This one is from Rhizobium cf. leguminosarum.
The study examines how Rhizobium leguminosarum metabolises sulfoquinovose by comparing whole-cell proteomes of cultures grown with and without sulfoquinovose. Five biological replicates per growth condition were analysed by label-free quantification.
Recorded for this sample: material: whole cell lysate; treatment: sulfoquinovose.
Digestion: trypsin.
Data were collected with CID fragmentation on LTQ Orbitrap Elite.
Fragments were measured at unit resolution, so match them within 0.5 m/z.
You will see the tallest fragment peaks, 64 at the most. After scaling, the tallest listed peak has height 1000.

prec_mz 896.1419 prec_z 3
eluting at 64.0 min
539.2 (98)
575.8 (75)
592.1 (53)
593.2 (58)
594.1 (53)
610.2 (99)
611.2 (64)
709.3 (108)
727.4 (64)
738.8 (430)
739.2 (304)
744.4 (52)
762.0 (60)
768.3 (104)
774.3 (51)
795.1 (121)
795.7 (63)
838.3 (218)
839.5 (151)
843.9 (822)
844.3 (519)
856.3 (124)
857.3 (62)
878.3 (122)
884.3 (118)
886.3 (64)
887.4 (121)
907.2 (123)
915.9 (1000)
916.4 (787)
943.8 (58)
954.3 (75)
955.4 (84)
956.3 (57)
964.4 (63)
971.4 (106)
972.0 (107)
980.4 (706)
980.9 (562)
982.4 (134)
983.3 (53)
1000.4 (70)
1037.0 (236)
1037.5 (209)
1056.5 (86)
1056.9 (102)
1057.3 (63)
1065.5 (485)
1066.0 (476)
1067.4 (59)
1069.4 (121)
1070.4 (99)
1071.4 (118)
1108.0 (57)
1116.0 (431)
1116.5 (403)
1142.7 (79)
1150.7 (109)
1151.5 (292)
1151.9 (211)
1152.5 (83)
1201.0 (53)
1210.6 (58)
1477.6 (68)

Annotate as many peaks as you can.
915.9 y18++, 843.9 y16++, 980.4 y19++, 1065.5 y21++, 1116.0 y22++, 738.8 y14++, 1151.5 y23++, 1037.0 y20++, 982.4 b11-H2O, 856.3 b9, 887.4 y17++, 1150.7 y10, 768.3 y23+++, 539.2 b6-H2O, 575.8 y10++, 1000.4 b11, 727.4 b8, 857.3 b9 iso1, 1210.6 b13, 592.1 y17+++, 983.3 b11-H2O iso1, 774.3 y6

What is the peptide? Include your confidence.
VSVVATGLEGSPLPASAPHAAEQIQTR
Probability correct: 99%
Runners-up: none found

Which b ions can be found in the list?
b8, b9, b11 and b13.

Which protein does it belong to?
Cell division protein FtsZ (ftsZ, A0A4V2ILK1, Rhizobium leguminosarum), residues 310 to 336 (shared; other genes: 1).

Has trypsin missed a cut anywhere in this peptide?
Missed sites: 0.

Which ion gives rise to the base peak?
You are looking at y18++ at m/z 915.9, which corresponds to the last 18 residues (GSPLPASAPHAAEQIQTR), charge 2+.